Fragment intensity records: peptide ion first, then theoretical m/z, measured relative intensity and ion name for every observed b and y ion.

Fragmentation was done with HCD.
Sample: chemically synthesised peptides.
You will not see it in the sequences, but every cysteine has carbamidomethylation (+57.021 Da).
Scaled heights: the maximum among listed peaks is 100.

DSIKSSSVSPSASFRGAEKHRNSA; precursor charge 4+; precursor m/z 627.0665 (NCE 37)
177.087   4.1 [y(2)]
203.066   4.7 [b(2)]
292.649   4.2 [y(5)++]
444.245   3.3 [b(4)]
446.225   2.6 [b(9)++]
447.231   5.4 [y(4)]
531.277   5.4 [b(5)]
538.941   17.3 [y(15)+++]
567.952   3.6 [y(16)+++]
584.290   7.7 [y(5)]
618.309   7.0 [b(6)]
636.831   4.1 [y(11)++]
680.347   18.5 [y(12)++]
705.341   15.3 [b(7)]
712.385   6.0 [y(6)]
715.866   30.3 [y(13)++]
759.382   68.9 [y(14)++]
804.410   6.5 [b(8)]
807.908   100.0 [y(15)++]
851.424   38.7 [y(16)++]
891.442   2.9 [b(9)]
900.959   5.1 [y(17)++]
944.475   3.9 [y(18)++]
969.486   4.8 [y(9)]
1031.507   4.4 [y(20)++]

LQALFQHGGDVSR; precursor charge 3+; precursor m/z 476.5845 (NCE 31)
175.119   4.8 [y(1)]
242.150   29.6 [b(2)]
313.187   9.4 [b(3)]
361.219   9.7 [y(3)]
364.178   17.1 [y(7)++]
428.207   2.7 [y(8)++]
501.741   35.3 [y(9)++]
533.268   4.8 [y(5)]
558.283   20.5 [y(10)++]
590.289   26.6 [y(6)]
593.802   100.0 [y(11)++]
657.831   12.0 [y(12)++]
727.348   25.1 [y(7)]
855.407   6.6 [y(8)]
1002.475   6.7 [y(9)]

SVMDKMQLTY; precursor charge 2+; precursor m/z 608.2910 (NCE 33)
182.081   99.7 [y(1)]
187.108   100.0 [b(2)]
283.129   88.4 [y(2)]
318.148   5.1 [b(3)]
396.213   3.7 [y(3)]
410.688   5.2 [b(7)++]
433.175   8.5 [b(4)]
467.230   2.1 [b(8)++]
517.754   5.5 [b(9)++]
524.271   5.3 [y(4)]
561.270   9.2 [b(5)]
655.312   4.0 [y(5)]
692.311   19.5 [b(6)]
783.407   9.3 [y(6)]
820.369   44.1 [b(7)]
898.434   21.9 [y(7)]
933.453   23.3 [b(8)]
1029.474   43.2 [y(8)]
1034.501   5.4 [b(9)]

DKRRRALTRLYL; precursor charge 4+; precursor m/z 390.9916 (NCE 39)
132.102   100.0 [y(1)]
238.149   14.2 [b(5)+++]
244.129   4.3 [b(2)]
261.828   2.9 [b(6)+++]
278.669   6.5 [b(4)++]
295.165   20.5 [y(2)]
335.878   17.8 [y(8)+++]
356.720   6.0 [b(5)++]
385.239   67.9 [b(9)+++]
387.912   11.0 [y(9)+++]
422.934   9.6 [b(10)+++]
425.263   11.2 [y(7)++]
439.946   11.9 [y(10)+++]
448.780   5.9 [b(7)++]
499.304   37.3 [b(8)++]
503.314   25.0 [y(8)++]
564.350   10.6 [y(4)]
665.398   17.9 [y(5)]
778.482   8.0 [y(6)]
849.519   4.8 [y(7)]

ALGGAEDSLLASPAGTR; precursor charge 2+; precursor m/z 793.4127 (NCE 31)
175.119   9.2 [y(1)]
185.128   17.4 [b(2)]
242.150   6.6 [b(3)]
299.171   9.0 [b(4)]
333.188   7.3 [y(3)]
370.208   9.3 [b(5)]
499.251   6.0 [b(6)]
501.278   59.3 [y(5)]
588.310   70.3 [y(6)]
614.278   7.2 [b(7)]
659.347   100.0 [y(7)]
701.310   9.7 [b(8)]
772.431   81.8 [y(8)]
814.394   9.9 [b(9)]
885.515   25.3 [y(9)]
927.478   6.3 [b(10)]
972.547   40.3 [y(10)]
998.515   4.3 [b(11)]
1087.574   46.3 [y(11)]
1216.617   39.9 [y(12)]
1287.654   9.5 [y(13)]
1344.675   5.8 [y(14)]
1401.697   26.5 [y(15)]

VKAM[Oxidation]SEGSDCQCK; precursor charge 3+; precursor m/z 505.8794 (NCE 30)
147.113   30.8 [y(1)]
228.171   29.5 [b(2)]
298.120   27.1 [y(4)++]
307.143   61.5 [y(2)]
331.663   6.7 [b(6)++]
355.633   9.4 [y(5)++]
399.149   10.9 [y(6)++]
427.660   9.0 [y(7)++]
435.202   24.8 [y(3)]
446.243   8.3 [b(4)]
533.275   8.2 [b(5)]
595.233   100.0 [y(4)]
662.318   21.2 [b(6)]
708.781   27.3 [y(12)++]
710.260   86.1 [y(5)]
719.339   24.6 [b(7)]
797.292   30.7 [y(6)]
854.313   85.6 [y(7)]

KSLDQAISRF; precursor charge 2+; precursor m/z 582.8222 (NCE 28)
166.086   5.2 [y(1)]
216.134   19.2 [b(2)]
322.187   6.4 [y(2)]
329.218   12.1 [b(3)]
409.219   30.1 [y(3)]
444.245   58.2 [b(4)]
475.259   1.0 [y(8)++]
500.283   42.1 [b(9)++]
518.775   2.2 [y(9)++]
522.303   27.3 [y(4)]
572.304   7.6 [b(5)]
593.341   38.8 [y(5)]
643.341   9.1 [b(6)]
721.399   73.7 [y(6)]
756.425   11.7 [b(7)]
836.426   42.3 [y(7)]
843.457   2.9 [b(8)]
949.510   42.2 [y(8)]
1036.542   100.0 [y(9)]

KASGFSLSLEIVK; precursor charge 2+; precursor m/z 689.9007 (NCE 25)
147.113   59.9 [y(1)]
200.139   37.3 [b(2)]
246.181   64.9 [y(2)]
287.171   13.2 [b(3)]
344.193   10.3 [b(4)]
359.265   28.8 [y(3)]
488.308   10.8 [y(4)]
491.261   29.9 [b(5)]
510.772   23.1 [b(10)++]
567.314   17.0 [b(11)++]
601.392   5.5 [y(5)]
616.848   11.4 [b(12)++]
625.853   3.8 [y(12)++]
688.424   27.6 [y(6)]
691.377   9.9 [b(7)]
778.409   11.1 [b(8)]
801.508   16.7 [y(7)]
888.540   44.5 [y(8)]
891.493   12.7 [b(9)]
1020.536   64.1 [b(10)]
1035.609   14.6 [y(9)]
1092.630   21.0 [y(10)]
1133.620   72.7 [b(11)]
1179.662   100.0 [y(11)]
1232.688   58.5 [b(12)]
1250.699   85.5 [y(12)]

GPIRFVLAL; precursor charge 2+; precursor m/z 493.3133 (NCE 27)
132.102   44.0 [y(1)]
155.081   2.1 [b(2)]
203.139   51.6 [y(2)]
268.166   0.6 [b(3)]
316.223   4.6 [y(3)]
335.705   7.6 [b(6)++]
392.247   8.8 [b(7)++]
424.267   8.1 [b(4)]
427.766   6.2 [b(8)++]
571.335   5.1 [b(5)]
670.404   41.5 [b(6)]
718.461   3.7 [y(6)]
783.488   100.0 [b(7)]
831.545   3.2 [y(7)]
854.525   77.0 [b(8)]

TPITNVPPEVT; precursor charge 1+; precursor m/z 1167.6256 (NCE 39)
120.066   4.4 [y(1)]
199.108   34.2 [b(2)]
219.134   8.0 [y(2)]
312.192   38.1 [b(3)]
413.239   16.2 [b(4)]
445.229   31.8 [y(4)]
527.282   13.4 [b(5)]
542.282   100.0 [y(5)]
626.351   6.4 [b(6)]

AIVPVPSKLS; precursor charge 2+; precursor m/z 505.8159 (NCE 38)
106.050   1.2 [y(1)]
185.128   100.0 [b(2)]
219.134   1.4 [y(2)]
266.160   5.9 [y(5)++]
284.197   6.3 [b(3)]
315.695   0.6 [y(6)++]
347.229   13.9 [y(3)]
364.221   6.8 [y(7)++]
381.250   1.0 [b(4)]
413.755   1.0 [y(8)++]
434.261   5.9 [y(4)]
480.318   0.4 [b(5)]
531.314   85.7 [y(5)]
630.382   5.2 [y(6)]
727.435   10.1 [y(7)]
826.503   1.5 [y(8)]
905.582   0.1 [b(9)]